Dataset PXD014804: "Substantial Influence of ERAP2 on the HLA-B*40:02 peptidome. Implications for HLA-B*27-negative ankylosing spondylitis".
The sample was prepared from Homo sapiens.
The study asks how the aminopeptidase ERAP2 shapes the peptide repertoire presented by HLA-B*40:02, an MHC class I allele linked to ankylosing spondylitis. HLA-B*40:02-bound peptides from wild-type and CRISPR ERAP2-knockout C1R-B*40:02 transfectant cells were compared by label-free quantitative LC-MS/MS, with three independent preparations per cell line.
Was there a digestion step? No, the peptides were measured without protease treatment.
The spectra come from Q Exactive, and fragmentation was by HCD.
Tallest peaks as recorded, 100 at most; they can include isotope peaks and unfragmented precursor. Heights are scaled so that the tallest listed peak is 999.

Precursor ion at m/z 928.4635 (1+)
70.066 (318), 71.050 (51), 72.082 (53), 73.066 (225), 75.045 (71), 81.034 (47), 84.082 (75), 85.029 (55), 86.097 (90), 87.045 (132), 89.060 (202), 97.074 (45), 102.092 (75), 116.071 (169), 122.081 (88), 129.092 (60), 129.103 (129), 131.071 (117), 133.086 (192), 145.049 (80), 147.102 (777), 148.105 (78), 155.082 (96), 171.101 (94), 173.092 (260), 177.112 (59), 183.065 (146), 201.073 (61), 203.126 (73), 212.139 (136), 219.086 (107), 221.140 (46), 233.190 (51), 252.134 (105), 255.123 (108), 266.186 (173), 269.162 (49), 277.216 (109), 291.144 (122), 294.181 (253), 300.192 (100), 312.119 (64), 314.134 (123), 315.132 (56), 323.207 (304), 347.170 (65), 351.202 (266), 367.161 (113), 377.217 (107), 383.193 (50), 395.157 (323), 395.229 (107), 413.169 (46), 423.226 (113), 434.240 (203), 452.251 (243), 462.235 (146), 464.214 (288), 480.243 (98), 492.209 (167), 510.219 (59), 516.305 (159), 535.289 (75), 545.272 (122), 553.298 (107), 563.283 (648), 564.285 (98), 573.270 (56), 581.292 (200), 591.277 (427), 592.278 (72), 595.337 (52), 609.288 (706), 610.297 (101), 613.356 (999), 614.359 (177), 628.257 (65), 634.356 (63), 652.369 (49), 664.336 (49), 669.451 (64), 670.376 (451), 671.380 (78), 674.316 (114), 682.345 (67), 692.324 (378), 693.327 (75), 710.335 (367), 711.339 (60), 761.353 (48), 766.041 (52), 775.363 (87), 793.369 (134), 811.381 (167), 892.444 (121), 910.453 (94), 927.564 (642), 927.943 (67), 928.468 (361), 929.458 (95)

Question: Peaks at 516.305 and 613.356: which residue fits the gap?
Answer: Observed difference: 97.051. Matching residue: proline (P). Residue mass: 97.053.

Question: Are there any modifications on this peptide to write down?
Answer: None.

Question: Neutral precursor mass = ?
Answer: 927.456 Da, which is the difference m/z − 1.00728 multiplied by 1.

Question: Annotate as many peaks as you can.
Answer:
70.066 → Imm-P
72.082 → Imm-V
252.134 → int(GPP)
294.181 → int(PPV)
351.202 → int(GPPV)
395.157 → b4-H2O
395.229 → int(PPVT)
413.169 → b4
492.209 → b5-H2O
510.219 → b5
516.305 → y5
581.292 → a6
591.277 → b6-H2O
592.278 → b6-H2O M+1
609.288 → b6
613.356 → y6
614.359 → y6 M+1
652.369 → y7-H2O
670.376 → y7
671.380 → y7 M+1
682.345 → a7
692.324 → b7-H2O
693.327 → b7-H2O M+1
710.335 → b7
711.339 → b7 M+1
793.369 → b8-H2O
811.381 → b8
910.453 → precursor-H2O
928.468 → precursor

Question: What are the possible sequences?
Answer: EEGPPVTTV (confidence 0.99)

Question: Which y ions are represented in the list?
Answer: y5, y6 and y7.

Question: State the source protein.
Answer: Pyruvate dehydrogenase E1 component subunit alpha, somatic form, mitochondrial (PDHA1, P08559), residues 47 to 55; the same sequence is also encoded elsewhere (other genes: 1).

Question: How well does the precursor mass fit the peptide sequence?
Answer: Theory gives m/z 928.4622; the error is then +1.4 ppm.